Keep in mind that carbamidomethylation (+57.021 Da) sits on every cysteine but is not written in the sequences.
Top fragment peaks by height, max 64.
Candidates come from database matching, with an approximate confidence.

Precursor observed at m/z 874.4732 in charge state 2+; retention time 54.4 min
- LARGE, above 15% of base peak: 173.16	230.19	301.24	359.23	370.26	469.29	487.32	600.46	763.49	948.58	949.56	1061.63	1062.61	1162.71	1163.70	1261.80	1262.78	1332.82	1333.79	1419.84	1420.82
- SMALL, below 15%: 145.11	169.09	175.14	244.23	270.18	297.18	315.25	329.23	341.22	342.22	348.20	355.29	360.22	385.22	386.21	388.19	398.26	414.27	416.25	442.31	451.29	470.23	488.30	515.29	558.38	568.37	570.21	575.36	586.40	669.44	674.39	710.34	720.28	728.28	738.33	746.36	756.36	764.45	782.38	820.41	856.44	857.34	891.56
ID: TAGVSAVTLGQYLQPSR - 0.99
Precursor mass error: +3.1 ppm
Explained intensity: 79%
Bonds covered: 13 of 16
Source protein: Lipoyl synthase, mitochondrial (Tb10.61.1530, Q388A7)
Protein positions: 321-337
Organism: Trypanosoma brucei
Matched peaks: a2 145.11 | b2 173.16 | y1 175.14 | b3 230.19 | y2-H2O 244.23 | a4 301.24 | b4 329.23 | y3-H2O 341.22 | y3-NH3 342.22 | y3 359.23 | y3 13C 360.22 | a5 388.19 | b5-H2O 398.26 | b5 416.25 | b6-H2O or y4-H2O 469.29 | y4 or b6 487.32 | a7 558.38 | b7-H2O 568.37 | b7 586.40 | y5 600.46 | b8-H2O 669.44 | y6-NH3 746.36 | y6 763.49 | b9-H2O 782.38 | y7 891.56 | y8 948.58 | y8 13C 949.56 | y9 1061.63 | y9 13C 1062.61 | y10 1162.71 | y10 13C 1163.70 | y11 1261.80 | y11 13C 1262.78 | y12 1332.82 | y12 13C 1333.79 | y13 1419.84 | y13 13C 1420.82

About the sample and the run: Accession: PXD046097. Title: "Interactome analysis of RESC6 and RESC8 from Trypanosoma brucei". Sampled organism(s): Trypanosoma brucei. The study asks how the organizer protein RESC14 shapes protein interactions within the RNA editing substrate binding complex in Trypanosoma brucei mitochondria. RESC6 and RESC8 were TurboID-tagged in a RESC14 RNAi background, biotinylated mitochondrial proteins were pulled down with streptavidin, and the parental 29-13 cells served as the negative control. Sample details: strain: procyclic form 29-13; material: mitochondrial extract; extract: streptavidin pulldown of biotinylated proteins; genotype: RESC8-TurboID, RESC14 RNAi. Digestion protease: trypsin. Instrument: Orbitrap Fusion Lumos, HCD. MS2 resolution: low (0.5 m/z tolerance).